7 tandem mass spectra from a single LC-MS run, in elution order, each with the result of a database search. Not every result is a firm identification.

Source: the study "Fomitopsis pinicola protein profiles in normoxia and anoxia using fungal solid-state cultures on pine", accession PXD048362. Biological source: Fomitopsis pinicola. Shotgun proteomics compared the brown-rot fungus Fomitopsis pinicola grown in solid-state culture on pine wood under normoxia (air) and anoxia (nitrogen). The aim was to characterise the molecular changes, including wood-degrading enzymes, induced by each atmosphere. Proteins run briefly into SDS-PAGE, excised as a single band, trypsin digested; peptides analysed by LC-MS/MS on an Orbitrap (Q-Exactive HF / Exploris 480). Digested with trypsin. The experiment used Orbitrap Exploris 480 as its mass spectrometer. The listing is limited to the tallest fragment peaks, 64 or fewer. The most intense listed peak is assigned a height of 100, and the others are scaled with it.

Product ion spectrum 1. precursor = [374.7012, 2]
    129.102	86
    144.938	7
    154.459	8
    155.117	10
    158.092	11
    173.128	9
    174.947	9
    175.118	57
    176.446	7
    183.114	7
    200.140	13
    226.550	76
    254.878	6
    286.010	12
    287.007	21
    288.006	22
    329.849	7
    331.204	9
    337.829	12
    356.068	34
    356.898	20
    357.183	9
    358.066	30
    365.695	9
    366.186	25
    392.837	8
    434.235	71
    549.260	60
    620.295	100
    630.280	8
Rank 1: KADGTTR [strong, 85%]
Peaks accounted for: y6 (620.295); y4 (434.235); y5 (549.260); y1 (175.118); prec-NH3^2 (366.186); b2 (200.140); y1-NH3 (158.092); prec-H2O^2 (365.695); b2-NH3 (183.114)

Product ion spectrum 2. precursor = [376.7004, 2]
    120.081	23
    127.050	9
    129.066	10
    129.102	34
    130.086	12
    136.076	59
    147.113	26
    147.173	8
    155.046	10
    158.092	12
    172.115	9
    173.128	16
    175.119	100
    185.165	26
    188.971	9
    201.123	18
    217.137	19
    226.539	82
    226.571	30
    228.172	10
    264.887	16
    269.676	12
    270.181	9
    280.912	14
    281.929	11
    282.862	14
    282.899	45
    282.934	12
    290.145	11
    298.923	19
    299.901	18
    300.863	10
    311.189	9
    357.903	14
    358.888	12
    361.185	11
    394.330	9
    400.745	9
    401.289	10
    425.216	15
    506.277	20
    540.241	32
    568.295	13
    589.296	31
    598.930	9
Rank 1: no confident match

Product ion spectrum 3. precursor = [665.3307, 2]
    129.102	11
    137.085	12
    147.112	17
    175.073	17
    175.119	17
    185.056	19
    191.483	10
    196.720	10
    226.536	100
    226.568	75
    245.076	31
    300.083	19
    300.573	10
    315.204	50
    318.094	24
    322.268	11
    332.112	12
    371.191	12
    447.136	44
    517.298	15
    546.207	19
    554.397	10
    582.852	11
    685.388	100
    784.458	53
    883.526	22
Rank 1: unidentified

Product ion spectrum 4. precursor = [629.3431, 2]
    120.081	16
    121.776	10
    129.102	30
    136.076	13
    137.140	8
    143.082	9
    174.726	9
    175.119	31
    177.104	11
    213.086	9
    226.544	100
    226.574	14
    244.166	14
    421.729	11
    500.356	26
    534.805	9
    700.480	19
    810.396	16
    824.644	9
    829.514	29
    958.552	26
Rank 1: GNQEETVVLLR [strong, 95%]
Peaks accounted for: y1 (175.119); y7 (829.514); y4 (500.356); y8 (958.552); y6 (700.480); y9-H2O^2 (534.805)

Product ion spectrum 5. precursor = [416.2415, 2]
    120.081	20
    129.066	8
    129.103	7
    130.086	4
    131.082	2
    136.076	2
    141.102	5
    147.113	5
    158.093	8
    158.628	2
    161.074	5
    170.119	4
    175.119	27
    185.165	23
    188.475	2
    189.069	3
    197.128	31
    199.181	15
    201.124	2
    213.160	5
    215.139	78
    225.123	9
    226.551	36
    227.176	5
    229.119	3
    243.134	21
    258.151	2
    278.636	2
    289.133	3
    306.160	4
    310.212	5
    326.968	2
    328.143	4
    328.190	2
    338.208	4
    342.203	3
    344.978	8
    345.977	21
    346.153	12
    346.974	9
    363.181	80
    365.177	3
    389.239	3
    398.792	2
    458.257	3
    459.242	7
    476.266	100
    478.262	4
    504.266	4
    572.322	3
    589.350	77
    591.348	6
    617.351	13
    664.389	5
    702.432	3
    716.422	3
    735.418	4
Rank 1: EIILGMR [very strong, 98%]
Peaks accounted for: y4 (476.266); y3 (363.181); a2 (215.139); y5 (589.350); y1 (175.119); b2 (243.134); internal II-CO (199.181); y3-NH3 (346.153); b2-H2O (225.123); y1-NH3 (158.093); y4-NH3 (459.242); internal GM-CO (161.074); internal II (227.176); b3-H2O (338.208); y2 (306.160); internal GM (189.069); y2-NH3 (289.133); y4-H2O (458.257); y5-NH3 (572.322); y6 (702.432)
Probable second peptide in the scan: LVIDLEK (2+, m/z 415.26): y1 (147.113); b2 (213.160); y3 (389.239); y4 (504.266); y5 (617.351); y6 (716.422)

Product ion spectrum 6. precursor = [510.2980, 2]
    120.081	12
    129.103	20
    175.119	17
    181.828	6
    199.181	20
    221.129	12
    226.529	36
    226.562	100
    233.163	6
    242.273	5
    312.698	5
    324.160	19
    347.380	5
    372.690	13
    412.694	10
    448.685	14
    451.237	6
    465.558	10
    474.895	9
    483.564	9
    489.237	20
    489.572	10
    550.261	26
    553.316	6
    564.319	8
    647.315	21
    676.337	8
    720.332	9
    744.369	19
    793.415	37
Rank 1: IITQLFER [moderate, 75%]
Peaks accounted for: y6 (793.415); a2 (199.181); y1 (175.119); immonium F (120.081); y4 (564.319); y3 (451.237)

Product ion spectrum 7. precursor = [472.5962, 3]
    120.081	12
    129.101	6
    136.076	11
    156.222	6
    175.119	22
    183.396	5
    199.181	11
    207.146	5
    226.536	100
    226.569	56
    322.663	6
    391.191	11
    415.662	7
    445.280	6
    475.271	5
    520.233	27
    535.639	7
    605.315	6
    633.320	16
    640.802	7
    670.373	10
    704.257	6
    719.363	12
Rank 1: EKDILALLESER [strong, 90%]
Peaks accounted for: y4 (520.233); y1 (175.119); y5 (633.320); y3 (391.191); b6 (670.373)